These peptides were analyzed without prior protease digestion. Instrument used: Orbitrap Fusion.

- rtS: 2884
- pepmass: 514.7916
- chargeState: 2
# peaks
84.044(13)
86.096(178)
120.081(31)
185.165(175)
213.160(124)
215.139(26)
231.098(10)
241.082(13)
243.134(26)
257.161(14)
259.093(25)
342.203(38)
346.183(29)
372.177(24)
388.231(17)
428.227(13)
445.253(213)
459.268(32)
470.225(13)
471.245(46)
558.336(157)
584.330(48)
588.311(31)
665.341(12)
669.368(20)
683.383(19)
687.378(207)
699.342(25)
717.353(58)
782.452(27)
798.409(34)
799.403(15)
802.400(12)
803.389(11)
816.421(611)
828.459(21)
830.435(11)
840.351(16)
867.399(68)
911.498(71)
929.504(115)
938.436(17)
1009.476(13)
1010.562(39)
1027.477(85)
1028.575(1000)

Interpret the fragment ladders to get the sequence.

The uncharged mass of the precursor at m/z 514.7916 (2+) is 1027.569 Da.

y ladder (C-terminus first), start = water + proton (19.018):
y? 388.231: +369.213 = an unresolved gap
y? 445.253: +57.022 = G
y? 558.336: +113.083 = L/I
y? 687.378: +129.042 = E
y? 816.421: +129.043 = E
y? 929.504: +113.083 = L/I
What is left from the last y ion to MH+: 99.07 = V

The b series is read from the N-terminus and starts from a proton (1.007):
b2 213.160: +212.153 = possibly L/I + V (order not shown)
b3 342.203: +129.043 = E
b4 471.245: +129.042 = E
b5 584.330: +113.085 = L/I
b? 911.498: +327.168 = an unresolved gap
Subtract the last b ion from the whole peptide (MH+, less water): 99.07 = V

Across the two ladders, b 911.498 to the complement of y 388.231: 270.15 = possibly N + R (order not shown)

That gives VLEELG(270.15 Da)V; these steps do not settle the rest. Leu and Ile weigh the same, so both are written L.

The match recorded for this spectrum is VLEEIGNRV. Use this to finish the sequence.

The gap of 270.15 is NR, calculated 270.144.
The peptide's calculated mass is 1027.566 Da.

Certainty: 0.99
What each peak is:
ion	m/z
imm(E-18)	84.044
imm(L/I)	86.096
a2	185.165
b2	213.160
internal LE-28	215.139
internal EE-28	231.098
internal EE-18	241.082
internal LE	243.134
y2-17	257.161
internal EE	259.093
b3	342.203
internal LEE	372.177
y3	388.231
y4-17	428.227
y4	445.253
b4	471.245
y5	558.336
b5	584.330
y6-18	669.368
y6	687.378
y7-18	798.409
y7-17	799.403
y7	816.421
b8	911.498
y8	929.504
p	1028.575